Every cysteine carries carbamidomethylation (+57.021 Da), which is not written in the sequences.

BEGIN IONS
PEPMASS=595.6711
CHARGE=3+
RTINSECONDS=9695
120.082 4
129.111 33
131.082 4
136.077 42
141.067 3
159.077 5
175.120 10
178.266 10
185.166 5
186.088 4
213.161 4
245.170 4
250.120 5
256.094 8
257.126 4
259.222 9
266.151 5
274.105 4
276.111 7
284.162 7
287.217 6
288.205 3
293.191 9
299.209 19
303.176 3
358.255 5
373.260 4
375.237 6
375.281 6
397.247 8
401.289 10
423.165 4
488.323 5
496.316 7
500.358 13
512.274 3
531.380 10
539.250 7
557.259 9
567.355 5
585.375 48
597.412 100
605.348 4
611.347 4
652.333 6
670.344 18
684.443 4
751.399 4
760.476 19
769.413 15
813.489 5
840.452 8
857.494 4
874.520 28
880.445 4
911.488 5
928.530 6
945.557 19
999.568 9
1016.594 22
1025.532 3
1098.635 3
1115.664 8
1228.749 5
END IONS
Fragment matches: {"y1 +R": 175.120, "y2 +L": 288.205, "y3 +L": 401.289, "y4 +V": 500.358, "y5 +P": 597.412, "y5^2": 299.209, "y6 +Y": 760.476, "y7 +N": 874.520, "y8 +A": 945.557, "y9 +A": 1016.594, "y10 +V": 1115.664, "y11 +L": 1228.749, "b2 +AS": 159.077, "b3 +D": 274.105, "b6 +PSV": 557.259, "b7 +L": 670.344, "b8 +V": 769.413, "b9 +A": 840.452, "b10 +A": 911.488, "b11 +N": 1025.532, "y8-NH3": 928.530, "y9-NH3": 999.568, "y10-NH3": 1098.635, "b2-H2O": 141.067, "b3-H2O": 256.094, "b6-H2O": 539.250, "b7-H2O": 652.333, "b8-H2O": 751.399, "a2": 131.082, "internal VL-CO": 185.166, "internal AN": 186.088, "internal VL": 213.161, "internal AAN": 257.126, "internal PSV-H2O": 266.151, "internal PSV": 284.162, "internal PSVL": 397.247, "internal PSVLV": 496.316, "internal PSVLVA": 567.355, "imm Y": 136.077}
Possible identities:
1. ASDPSVLVAANYPVLLR (99%)
Molecular formula: C81H133N21O24 | Theoretical neutral mass: 1783.9832 Da | Error: +4.6 ppm | Backbone bonds with an ion: 13 of 16 | Source protein: Phosphate transport system permease protein PstA (pstA, Q2KCV6) | Position in protein: 87-103 | Species: Rhizobium etli | Observed mass: 1783.991 Da

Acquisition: Sample species: Rhizobium etli CFN 42. Recorded for this sample: strain: CFN42; material: bacteroids from root nodules; setting: symbiosis with Phaseolus vulgaris; time: 18 days post-inoculation. The digesting enzyme was trypsin. The spectra come from LTQ, and fragmentation was by HCD.